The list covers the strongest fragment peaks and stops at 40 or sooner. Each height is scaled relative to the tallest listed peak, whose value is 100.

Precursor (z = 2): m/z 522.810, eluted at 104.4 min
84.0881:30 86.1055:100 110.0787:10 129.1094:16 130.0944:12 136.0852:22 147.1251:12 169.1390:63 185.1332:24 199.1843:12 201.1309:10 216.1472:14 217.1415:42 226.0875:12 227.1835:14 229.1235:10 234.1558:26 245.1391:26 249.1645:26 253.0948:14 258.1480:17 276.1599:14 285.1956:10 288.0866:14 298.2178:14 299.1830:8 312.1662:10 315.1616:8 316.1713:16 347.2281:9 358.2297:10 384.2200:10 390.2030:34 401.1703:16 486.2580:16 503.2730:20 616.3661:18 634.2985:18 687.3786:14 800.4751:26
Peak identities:
| m/z | ion |
|---|---|
| 217.1415 | a2 |
| 245.1391 | b2 |
| 258.1480 | y2-18 |
| 276.1599 | y2 |
| 298.2178 | internal-LAL |
| 316.1713 | internal-MLA |
| 358.2297 | b3 |
| 390.2030 | y3 |
| 486.2580 | y4-17 |
| 503.2730 | y4 |
| 616.3661 | y5 |
| 687.3786 | y6 |
| 800.4751 | y7 |
Peptide call: LMLALLNEK - confident, 99%
PTMs: none; Monoisotopic mass: 1043.6049 Da; Cleavages seen: 6 of 8

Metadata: Enzyme: trypsin.